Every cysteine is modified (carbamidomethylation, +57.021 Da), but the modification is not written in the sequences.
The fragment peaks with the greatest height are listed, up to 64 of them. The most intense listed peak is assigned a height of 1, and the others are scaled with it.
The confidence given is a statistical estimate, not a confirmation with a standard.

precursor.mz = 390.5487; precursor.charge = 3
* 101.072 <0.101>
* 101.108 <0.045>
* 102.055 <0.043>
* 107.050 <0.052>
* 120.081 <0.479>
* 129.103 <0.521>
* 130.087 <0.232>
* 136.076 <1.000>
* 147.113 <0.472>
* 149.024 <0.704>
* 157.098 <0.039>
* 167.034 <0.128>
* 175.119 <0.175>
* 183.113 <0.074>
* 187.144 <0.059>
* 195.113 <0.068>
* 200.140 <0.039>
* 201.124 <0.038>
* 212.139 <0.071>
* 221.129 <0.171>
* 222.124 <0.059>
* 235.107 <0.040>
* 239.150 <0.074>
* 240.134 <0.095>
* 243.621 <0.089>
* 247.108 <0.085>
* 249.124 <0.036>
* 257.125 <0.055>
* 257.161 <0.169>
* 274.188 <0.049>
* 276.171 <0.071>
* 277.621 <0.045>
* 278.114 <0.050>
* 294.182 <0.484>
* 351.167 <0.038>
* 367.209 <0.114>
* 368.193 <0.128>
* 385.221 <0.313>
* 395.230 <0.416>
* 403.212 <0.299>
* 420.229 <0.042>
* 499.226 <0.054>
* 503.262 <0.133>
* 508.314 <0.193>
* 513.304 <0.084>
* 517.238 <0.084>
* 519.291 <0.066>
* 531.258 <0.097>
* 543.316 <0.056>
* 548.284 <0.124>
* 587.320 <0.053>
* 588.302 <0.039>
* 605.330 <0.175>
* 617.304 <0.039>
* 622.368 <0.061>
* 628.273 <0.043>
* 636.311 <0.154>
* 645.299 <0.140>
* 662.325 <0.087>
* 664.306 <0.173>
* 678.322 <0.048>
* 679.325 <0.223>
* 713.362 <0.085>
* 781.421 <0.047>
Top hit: KQQYNLTFK, probability 99%
Molecular formula: C54H84N14O15
Theoretical neutral mass: 1168.6241 Da
Error: +0.2 ppm
Matched intensity: 63%
Cleavages seen: 7 of 8
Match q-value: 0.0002
Protein match: phosphopyruvate hydratase (Tb10.70.4740, Q38BV6)
Neutral mass: 1168.624 Da
Annotation:
- Q immonium, 101.072
- a1+, 101.108
- F immonium, 120.081
- y1-H2O+, 129.103
- y1-NH3+, 130.087
- Y immonium, 136.076
- y1+, 147.113
- int. TF-CO, 221.129
- b2-H2O+, 239.150
- b2-NH3+, 240.134
- int. TF, 249.124
- int. QQ, 257.125
- b2+, 257.161
- y2-H2O+, 276.171
- int. YN, 278.114
- y2+, 294.182
- b3-H2O+, 367.209
- b3-NH3+, 368.193
- b3+, 385.221
- y3+, 395.230
- b8-H2O++, 503.262
- y4+, 508.314
- b4-NH3+, 531.258
- b4+, 548.284
- y5-NH3+, 605.330
- b5-NH3+, 645.299
- b5+, 662.325

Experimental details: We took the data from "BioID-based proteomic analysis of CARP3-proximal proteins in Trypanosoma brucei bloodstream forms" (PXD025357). The sample comes from Trypanosoma brucei. Experimental condition: material: cells; time: bloodstream form. Peptides were generated by digestion with trypsin. Spectra from Q Exactive. Processing: isotope clusters collapsed and converted to charge 1; other peaks left as measured.